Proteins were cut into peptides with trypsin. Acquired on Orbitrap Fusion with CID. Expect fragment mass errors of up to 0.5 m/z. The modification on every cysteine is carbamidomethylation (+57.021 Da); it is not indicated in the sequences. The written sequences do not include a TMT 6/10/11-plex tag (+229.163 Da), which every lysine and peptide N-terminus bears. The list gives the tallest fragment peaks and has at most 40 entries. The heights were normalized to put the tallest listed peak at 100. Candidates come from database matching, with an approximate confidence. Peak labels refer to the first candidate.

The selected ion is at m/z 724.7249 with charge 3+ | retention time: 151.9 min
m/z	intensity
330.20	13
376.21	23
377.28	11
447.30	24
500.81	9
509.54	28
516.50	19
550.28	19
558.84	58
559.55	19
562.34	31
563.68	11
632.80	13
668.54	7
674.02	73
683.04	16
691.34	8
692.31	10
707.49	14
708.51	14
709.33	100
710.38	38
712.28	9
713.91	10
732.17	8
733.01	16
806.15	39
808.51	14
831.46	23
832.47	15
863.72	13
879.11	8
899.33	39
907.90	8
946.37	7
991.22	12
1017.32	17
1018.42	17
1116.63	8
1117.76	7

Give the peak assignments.
y1 = 376.21, y2 = 447.30, b7 2+ = 509.54, b8 2+ = 558.84, y3 = 562.34, b9 2+ = 632.80, b10-H2O 2+ = 674.02, b10 2+ = 683.04, y4-H2O = 691.34, y4-NH3 = 692.31, y4 = 709.33, y4 isotope = 710.38, b12 2+ = 806.15, y5 = 808.51, b6 = 831.46, b6 isotope = 832.47, b13 2+ = 863.72, b14 2+ = 899.33, b8 = 1116.63

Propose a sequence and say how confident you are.
#1 M[Oxidation]SGPNVWVFTVFDAK, confident, 99%